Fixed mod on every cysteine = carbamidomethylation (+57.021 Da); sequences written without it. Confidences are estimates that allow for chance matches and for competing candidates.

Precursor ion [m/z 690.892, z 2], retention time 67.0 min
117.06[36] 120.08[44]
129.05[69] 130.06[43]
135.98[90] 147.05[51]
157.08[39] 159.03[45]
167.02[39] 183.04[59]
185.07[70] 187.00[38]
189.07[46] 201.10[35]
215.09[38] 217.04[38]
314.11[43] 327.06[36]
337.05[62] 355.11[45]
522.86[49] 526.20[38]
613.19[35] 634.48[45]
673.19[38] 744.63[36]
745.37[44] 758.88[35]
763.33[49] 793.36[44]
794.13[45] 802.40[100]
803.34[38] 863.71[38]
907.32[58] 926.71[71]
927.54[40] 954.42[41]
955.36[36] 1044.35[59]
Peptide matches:
- IAELESLVHELK | 0.99
Chemical formula: C62H105N15O20
Monoisotopic mass: 1379.7660 Da
Share of listed intensity explained: 23%
Bonds covered: 6 of 11
Residues the ladder does not order: E5-V8, H9-L11
Annotation:
117.06[36][?] 120.08[44][?]
129.05[69][y1-H2O] 130.06[43][?]
135.98[90][?] 147.05[51][y1]
157.08[39][a2] 159.03[45][?]
167.02[39][b2-H2O] 183.04[59][?]
185.07[70][b2] 187.00[38][?]
189.07[46][?] 201.10[35][?]
215.09[38][?] 217.04[38][?]
314.11[43][b3] 327.06[36][?]
337.05[62][?] 355.11[45][?]
522.86[49][?] 526.20[38][y4]
613.19[35][?] 634.48[45][y11 2+]
673.19[38][?] 744.63[36][?]
745.37[44][?] 758.88[35][?]
763.33[49][?] 793.36[44][?]
794.13[45][?] 802.40[100][?]
803.34[38][?] 863.71[38][?]
907.32[58][?] 926.71[71][?]
927.54[40][?] 954.42[41][y8]
955.36[36][?] 1044.35[59][?]

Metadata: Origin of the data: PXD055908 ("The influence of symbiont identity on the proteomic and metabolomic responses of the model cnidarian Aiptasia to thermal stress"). Organism: Exaiptasia diaphana. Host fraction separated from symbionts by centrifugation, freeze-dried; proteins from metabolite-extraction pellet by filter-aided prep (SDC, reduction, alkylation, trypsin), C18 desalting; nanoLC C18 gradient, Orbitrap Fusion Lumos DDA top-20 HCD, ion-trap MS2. Enzyme: trypsin. Data were collected with HCD fragmentation on Orbitrap Fusion Lumos. The fragment scans are low resolution (about ±0.5 m/z).